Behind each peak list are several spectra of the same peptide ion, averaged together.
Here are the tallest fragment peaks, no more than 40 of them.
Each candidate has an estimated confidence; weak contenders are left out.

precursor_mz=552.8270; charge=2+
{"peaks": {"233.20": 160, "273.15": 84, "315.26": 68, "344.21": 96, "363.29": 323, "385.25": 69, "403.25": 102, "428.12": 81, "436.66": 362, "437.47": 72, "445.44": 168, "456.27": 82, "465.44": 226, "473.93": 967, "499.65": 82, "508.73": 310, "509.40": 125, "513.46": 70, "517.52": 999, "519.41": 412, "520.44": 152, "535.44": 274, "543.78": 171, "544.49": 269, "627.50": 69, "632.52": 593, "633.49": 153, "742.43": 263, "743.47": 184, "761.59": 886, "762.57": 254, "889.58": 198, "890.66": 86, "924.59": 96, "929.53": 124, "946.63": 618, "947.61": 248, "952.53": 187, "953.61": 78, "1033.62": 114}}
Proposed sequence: ASGQEIRPL[Label:13C(6)]K
Posterior probability: 0.99
Alternative assignments: none in contention
Elemental formula: C41[13C]6H83N15O15 | Taxon: Escherichia coli | Residues the ladder does not order: P8-K10
Fragment assignments: 344.21: b(4) | 363.29: y(3) | 445.44: y(7)^2+ | 456.27: b(5)-17 | 473.93: y(8)^2+ | 517.52: y(9)^2+ | 519.41: y(4) | 520.44: y(4) M+1 | 543.78: precursor-18^2+ | 632.52: y(5) | 633.49: y(5) M+1 | 742.43: b(7) | 761.59: y(6) | 762.57: y(6) M+1 | 889.58: y(7) | 890.66: y(7) M+1 | 929.53: y(8)-17 | 946.63: y(8) | 947.61: y(8) M+1 | 1033.62: y(9)

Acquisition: Sample origin: Escherichia coli. Fragmentation | HCD. Fragments were measured at unit resolution, so match them within 0.5 m/z.